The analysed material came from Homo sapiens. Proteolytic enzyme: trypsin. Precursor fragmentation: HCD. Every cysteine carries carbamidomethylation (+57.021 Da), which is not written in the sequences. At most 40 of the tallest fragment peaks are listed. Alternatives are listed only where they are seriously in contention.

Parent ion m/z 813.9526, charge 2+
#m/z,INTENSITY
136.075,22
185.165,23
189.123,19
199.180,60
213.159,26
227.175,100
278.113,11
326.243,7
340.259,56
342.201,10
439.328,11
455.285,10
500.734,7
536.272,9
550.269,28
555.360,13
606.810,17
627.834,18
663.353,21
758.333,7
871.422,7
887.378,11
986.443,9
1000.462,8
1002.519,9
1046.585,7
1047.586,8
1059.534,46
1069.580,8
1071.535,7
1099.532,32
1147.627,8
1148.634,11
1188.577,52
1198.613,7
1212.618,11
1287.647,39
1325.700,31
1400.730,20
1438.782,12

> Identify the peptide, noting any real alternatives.
LIIVEGCQRQGAIVA (99%)

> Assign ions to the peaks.
185.165 -> IV-CO internal; 189.123 -> y2; 199.180 -> a2; 213.159 -> IV internal; 227.175 -> b2; 326.243 -> IIV internal; 340.259 -> b3; 342.201 -> IVE internal; 439.328 -> b4; 455.285 -> IIVE internal; 627.834 -> b11(2+); 663.353 -> b12(2+); 1002.519 -> y9; 1059.534 -> y10; 1069.580 -> b9; 1188.577 -> y11; 1287.647 -> y12; 1325.700 -> b12; 1400.730 -> y13; 1438.782 -> b13

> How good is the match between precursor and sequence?
With a calculated m/z of 813.9534, the error comes to -1.0 ppm.

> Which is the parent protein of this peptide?
Sodium/potassium-transporting ATPase subunit alpha-1 (ATP1A1, P05023), residues 699 to 713 (other genes whose proteins hold it: 2).